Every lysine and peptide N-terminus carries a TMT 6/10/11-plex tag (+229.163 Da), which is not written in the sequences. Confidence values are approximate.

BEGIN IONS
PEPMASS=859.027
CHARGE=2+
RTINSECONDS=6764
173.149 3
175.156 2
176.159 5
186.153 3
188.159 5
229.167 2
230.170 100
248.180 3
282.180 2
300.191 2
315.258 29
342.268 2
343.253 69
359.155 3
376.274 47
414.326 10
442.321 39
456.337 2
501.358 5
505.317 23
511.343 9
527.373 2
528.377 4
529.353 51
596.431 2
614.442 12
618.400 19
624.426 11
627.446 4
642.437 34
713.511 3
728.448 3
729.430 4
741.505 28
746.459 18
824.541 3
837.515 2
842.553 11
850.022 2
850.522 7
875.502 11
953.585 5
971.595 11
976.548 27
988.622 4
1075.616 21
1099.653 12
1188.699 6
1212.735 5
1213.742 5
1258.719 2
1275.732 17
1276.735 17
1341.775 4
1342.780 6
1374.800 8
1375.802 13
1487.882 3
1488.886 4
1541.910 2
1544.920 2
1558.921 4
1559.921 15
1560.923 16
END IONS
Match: LVSIVTEQLEK
Estimated confidence: confident
Modified residues: only the fixed ones; Share of listed intensity explained: 87%; Backbone bonds with an ion: 10 of 10; From protein: UDP-N-acetylglucosamine--peptide N-acetylglucosaminyltransferase 110 kDa subunit (sxc, Q7KJA9); Protein positions: 518-528; Neutral mass: 1716.039 Da; Residues the ladder does not order: none
Annotated peaks:
376.274: y1
505.317: y2
618.400: y3
746.459: y4
875.502: y5
976.548: y6
1075.616: y7
1188.699: y8
1275.732: y9
1374.800: y10
343.253: b1
442.321: b2
529.353: b3
642.437: b4
741.505: b5
842.553: b6
971.595: b7
1099.653: b8
1212.735: b9
1341.775: b10
728.448: y4-H2O
729.430: y4-NH3
511.343: b3-H2O
624.426: b4-H2O
824.541: b6-H2O
953.585: b7-H2O
315.258: a1
414.326: a2
501.358: a3
614.442: a4
713.511: a5
850.022: parent-H2O²⁺
282.180: int VSI-H2O
300.191: int VSI
359.155: int TEQ
230.170: cleaved tag
1213.742: b9 M+1
1276.735: y9 M+1
1342.780: b10 M+1
1375.802: y10 M+1

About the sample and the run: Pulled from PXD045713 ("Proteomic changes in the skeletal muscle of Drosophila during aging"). Organism(s): Drosophila melanogaster. Conditions of this sample: run type: fraction series; strain: w1118; material: thorax (skeletal muscle), male; mixed conditions: age 1 week and 8 weeks; fraction: 3. Digestion: trypsin. Tandem mass spectra were obtained on Orbitrap Fusion by means of HCD fragmentation.